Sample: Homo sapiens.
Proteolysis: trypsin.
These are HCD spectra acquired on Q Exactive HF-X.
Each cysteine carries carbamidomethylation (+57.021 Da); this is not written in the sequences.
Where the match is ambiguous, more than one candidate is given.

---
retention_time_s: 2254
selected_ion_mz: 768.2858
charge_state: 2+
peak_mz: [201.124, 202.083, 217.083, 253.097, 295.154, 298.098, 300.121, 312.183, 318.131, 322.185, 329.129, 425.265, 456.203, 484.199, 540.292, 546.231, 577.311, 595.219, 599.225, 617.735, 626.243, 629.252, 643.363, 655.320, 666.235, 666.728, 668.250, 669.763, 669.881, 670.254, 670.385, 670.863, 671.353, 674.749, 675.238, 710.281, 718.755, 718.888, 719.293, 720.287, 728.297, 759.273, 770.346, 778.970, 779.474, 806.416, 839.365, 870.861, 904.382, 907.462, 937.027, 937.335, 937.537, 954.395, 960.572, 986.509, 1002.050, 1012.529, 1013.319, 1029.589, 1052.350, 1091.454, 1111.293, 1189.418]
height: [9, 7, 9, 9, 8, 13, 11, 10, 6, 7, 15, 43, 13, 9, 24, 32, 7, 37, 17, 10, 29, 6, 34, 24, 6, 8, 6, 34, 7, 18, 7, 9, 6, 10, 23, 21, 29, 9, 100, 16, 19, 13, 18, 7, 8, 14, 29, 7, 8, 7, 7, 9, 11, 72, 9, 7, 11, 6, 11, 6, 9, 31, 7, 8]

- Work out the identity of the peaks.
  312.183 = y2 +MR[Label:13C(6)], 425.265 = y3 +I, 540.292 = y4 +D, 655.320 = y5 +D, 770.346 = y6 +D, 937.335 = y7 +S[Phospho], 1052.350 = y8 +D, 1189.418 = y9 +H, 595.219 = y9++, 675.238 = y10++ +C, 718.755 = y11++ +S, 484.199 = b4, 599.225 = b5 +D, 1111.293 = b9, 295.154 = y2-NH3, 839.365 = y7-H3PO4, 954.395 = y8-H3PO4, 1091.454 = y9-H3PO4, 546.231 = y9-H3PO4++, 626.243 = y10-H3PO4++, 666.235 = y10-H2O++, 666.728 = y10-NH3++, 669.763 = y11-H3PO4++, 329.129 = b3-H2O, 668.250 = b6-H3PO4, 1013.319 = b9-H3PO4, 456.203 = a4, 719.293 = parent-H3PO4++, 759.273 = parent-H2O++, 298.098 = int(CH)

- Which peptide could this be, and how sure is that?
  - VSCHDS[Phospho]DDDIMR[Label:13C(6)] | 99%

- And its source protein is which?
  Nucleolar protein 8 (NOL8, Q76FK4), residues 360 to 371.

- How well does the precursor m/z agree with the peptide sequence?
  Expected m/z 768.2835; deviation +3.0 ppm.

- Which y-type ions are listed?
  y2, y3, y4, y5, y6, y7, y8, y9, y10 and y11.

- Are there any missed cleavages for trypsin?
  None.